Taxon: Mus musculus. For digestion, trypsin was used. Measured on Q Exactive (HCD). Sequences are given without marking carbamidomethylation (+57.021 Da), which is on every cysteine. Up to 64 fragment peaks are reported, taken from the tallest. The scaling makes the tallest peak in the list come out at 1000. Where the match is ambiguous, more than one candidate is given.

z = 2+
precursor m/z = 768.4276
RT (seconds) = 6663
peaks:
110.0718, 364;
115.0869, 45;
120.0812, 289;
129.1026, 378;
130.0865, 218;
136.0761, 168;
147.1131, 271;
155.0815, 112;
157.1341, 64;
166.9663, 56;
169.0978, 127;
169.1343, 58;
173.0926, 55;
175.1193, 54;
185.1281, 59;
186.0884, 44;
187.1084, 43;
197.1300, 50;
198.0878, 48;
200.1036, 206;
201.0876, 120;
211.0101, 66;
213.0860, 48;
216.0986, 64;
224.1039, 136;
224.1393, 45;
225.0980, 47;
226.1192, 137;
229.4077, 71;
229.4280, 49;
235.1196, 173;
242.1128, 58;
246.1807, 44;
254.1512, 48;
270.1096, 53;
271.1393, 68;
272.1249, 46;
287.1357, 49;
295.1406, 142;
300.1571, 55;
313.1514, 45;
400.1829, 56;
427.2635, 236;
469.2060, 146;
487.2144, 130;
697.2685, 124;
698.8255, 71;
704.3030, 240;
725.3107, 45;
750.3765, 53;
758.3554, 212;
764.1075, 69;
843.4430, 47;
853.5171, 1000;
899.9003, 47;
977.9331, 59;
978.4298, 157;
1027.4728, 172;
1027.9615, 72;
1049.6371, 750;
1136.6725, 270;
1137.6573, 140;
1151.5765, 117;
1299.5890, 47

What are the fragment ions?
147.1131 is y1 +K, 246.1807 is y2 +V, 853.5171 is y8, 427.2635 is y8²⁺, 1049.6371 is y10 +PV, 1136.6725 is y11 +S, 201.0876 is b2 +EA, 272.1249 is b3 +A, 400.1829 is b4 +Q, 487.2144 is b5 +S, 129.1026 is y1-H2O, 130.0865 is y1-NH3, 469.2060 is b5-H2O, 173.0926 is a2, 271.1393 is int. AAQ, 287.1357 is int. AQS, 295.1406 is int. QSP-H2O, 313.1514 is int. QSP

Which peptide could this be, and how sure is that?
#1 EAAQSPVPPSLVNVK (0.99)

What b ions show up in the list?
b2, b3, b4 and b5.

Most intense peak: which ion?
Assignment for m/z 853.5171: y8, i.e. the last 8 residues (PPSLVNVK), charge 1+.

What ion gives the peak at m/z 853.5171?
m/z 853.5171 is assigned as y8, that is, the last 8 residues (PPSLVNVK), charge 1+.

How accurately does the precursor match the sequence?
theoretical_mz=768.4250; error=+3.3 ppm.